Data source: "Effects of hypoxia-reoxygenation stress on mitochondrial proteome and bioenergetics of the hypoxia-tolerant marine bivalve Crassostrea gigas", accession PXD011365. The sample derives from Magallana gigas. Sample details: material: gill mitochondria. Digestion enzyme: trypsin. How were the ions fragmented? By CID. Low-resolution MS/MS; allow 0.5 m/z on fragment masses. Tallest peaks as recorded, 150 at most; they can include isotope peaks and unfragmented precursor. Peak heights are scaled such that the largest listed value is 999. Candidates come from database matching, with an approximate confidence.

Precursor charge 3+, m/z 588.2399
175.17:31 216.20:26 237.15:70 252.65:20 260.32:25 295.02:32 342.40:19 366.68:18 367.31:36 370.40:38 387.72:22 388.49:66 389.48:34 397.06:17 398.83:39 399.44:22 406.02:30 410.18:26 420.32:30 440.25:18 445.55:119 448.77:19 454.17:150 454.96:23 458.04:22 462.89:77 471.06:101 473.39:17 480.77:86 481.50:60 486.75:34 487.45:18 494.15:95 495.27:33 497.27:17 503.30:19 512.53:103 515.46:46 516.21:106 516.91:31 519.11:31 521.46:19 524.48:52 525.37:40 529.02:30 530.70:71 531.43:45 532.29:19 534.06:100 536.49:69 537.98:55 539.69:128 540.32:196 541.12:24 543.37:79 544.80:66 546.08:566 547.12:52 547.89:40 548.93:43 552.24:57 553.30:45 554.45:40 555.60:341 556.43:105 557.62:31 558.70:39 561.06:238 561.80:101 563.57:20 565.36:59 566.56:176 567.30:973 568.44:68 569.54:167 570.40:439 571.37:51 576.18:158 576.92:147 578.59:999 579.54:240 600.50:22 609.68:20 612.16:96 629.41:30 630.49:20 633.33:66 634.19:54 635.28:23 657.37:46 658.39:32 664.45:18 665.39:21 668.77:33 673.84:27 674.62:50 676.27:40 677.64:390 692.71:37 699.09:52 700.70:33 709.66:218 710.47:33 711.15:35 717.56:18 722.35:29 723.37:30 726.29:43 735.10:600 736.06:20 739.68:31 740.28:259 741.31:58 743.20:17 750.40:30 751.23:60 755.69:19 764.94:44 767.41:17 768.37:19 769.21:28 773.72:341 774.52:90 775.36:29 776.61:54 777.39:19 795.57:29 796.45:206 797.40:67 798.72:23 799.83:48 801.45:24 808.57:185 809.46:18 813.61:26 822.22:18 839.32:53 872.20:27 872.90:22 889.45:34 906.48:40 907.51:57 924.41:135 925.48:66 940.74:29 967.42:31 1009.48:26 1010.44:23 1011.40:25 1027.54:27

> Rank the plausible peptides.
M(ox)M(ox)DSDQVQYEHGYK (high)

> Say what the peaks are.
367.31: y3+, 410.18: b3+, 512.53: y8++, 567.30: y9-H2O++, 576.18: y9++, 612.16: b5+, 633.33: y5+, 677.64: y11++, 735.10: y12++, 740.28: b6+, 741.31: b6+ iso1, 796.45: y6+, 797.40: y6+ iso1, 808.57: y13++, 839.32: b7+, 924.41: y7+, 925.48: y7+ iso1, 967.42: b8+

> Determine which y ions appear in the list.
y3, y5, y6, y7, y8, y9, y11, y12 and y13.

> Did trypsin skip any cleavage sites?
None.

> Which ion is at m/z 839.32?
m/z 839.32, ion b7+, the first 7 residues (MMDSDQV), charge 1+.